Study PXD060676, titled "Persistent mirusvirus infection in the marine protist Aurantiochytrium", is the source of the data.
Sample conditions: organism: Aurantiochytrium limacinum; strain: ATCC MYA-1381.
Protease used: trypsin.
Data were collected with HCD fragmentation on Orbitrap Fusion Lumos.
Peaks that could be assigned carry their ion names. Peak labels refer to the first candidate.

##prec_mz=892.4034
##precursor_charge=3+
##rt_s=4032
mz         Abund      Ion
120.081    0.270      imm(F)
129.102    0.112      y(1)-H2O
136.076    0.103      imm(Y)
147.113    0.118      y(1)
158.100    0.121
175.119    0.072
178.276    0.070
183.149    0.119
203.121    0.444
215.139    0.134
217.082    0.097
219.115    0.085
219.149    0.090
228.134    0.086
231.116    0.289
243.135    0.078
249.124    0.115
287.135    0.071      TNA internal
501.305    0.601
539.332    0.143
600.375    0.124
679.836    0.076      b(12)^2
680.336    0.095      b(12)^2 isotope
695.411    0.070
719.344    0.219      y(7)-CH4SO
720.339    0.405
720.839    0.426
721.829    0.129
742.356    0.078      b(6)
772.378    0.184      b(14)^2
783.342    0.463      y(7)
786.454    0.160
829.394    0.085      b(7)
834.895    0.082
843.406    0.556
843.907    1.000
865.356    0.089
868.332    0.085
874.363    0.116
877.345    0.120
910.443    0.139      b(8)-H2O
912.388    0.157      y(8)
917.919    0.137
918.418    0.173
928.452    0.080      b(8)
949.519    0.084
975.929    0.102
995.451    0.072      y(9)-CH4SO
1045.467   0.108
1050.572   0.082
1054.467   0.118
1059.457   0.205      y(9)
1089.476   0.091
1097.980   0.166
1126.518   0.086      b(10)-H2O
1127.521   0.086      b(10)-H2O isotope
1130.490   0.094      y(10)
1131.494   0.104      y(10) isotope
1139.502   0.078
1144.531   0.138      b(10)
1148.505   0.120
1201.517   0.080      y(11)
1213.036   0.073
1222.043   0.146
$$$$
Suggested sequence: AYHEQLSVSEITNAAFEPSSM[Oxidation]MSK isolated at M+2 (35%); AYHEQLSVSEITN[Deamidated]AAFEPSSM[Oxidation]MSK isolated at M+1 (30%); AYHEQLSVSEITNAAFEPSSMM[Oxidation]SK isolated at M+2 (25%)
Observed mass: 2674.188 Da (M+2 peak)